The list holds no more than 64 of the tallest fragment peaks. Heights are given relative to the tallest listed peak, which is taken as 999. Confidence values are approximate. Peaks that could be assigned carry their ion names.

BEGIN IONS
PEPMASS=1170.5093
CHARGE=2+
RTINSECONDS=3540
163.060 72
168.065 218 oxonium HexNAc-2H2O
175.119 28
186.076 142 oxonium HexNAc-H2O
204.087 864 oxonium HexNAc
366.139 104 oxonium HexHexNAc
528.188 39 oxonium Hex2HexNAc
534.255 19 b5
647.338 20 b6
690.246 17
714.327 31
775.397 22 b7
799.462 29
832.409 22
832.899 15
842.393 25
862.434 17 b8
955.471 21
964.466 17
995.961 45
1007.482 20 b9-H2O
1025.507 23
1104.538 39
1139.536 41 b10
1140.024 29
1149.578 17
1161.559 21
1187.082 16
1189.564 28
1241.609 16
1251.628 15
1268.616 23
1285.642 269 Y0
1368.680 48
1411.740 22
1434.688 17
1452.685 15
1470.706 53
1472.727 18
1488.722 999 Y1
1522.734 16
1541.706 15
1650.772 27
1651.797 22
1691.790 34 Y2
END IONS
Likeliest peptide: ALDSFLQSYN(HexNAc2Hex4)K
Confidence: 0.90
Modifications: an N-glycan of composition HexNAc2Hex4 on N10; Molecular formula: C98H154N16O49; Calculated monoisotopic mass: 2339.0051 Da; Precursor error: -0.4 ppm; Intensity explained: 78%; Backbone bonds with an ion: 5 of 10; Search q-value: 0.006; Protein match: Sodium/potassium-transporting ATPase subunit beta-2 (100120521, A0A7M7G561); Neutral mass: 2339.004 Da

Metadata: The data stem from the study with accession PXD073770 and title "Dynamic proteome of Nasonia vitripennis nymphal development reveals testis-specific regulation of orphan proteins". Sample source (organism): Nasonia vitripennis. Protease for the digest: trypsin. MS used: Q Exactive HF.